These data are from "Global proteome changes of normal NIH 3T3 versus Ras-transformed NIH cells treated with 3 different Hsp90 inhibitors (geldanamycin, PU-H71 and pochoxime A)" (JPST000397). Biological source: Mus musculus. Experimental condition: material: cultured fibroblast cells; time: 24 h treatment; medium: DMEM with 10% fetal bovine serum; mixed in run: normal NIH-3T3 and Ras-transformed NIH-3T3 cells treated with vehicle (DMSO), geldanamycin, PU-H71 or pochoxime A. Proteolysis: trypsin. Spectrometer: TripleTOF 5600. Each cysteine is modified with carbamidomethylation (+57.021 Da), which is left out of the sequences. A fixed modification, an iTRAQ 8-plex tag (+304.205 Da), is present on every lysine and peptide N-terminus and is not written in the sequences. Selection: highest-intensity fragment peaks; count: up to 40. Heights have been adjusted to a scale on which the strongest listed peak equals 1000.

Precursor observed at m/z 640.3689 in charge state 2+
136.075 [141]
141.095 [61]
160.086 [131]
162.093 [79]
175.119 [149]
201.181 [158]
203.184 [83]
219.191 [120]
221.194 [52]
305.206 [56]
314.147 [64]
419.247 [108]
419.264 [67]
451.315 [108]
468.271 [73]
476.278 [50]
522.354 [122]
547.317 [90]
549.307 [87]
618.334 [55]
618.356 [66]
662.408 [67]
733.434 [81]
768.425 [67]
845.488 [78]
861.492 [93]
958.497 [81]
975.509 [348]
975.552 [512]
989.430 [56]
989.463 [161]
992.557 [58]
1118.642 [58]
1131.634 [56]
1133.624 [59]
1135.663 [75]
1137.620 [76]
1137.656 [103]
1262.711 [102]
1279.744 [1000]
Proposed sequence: NQAINFLR 99%
Molecular formula: C50[13C]7H94N17[15N]O15
Intensity explained: 43%
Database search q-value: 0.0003
Protein's organism: Mus musculus
Residues the ladder does not order: none
Ions assigned: 1279.744 is parent, 975.509 is b6-NH3, 175.119 is y1, 861.492 is y7, 547.317 is b2, 549.307 is y4, 733.434 is y6, 845.488 is b5, 419.264 is b1, 662.408 is y5, 618.356 is b3, 992.557 is b6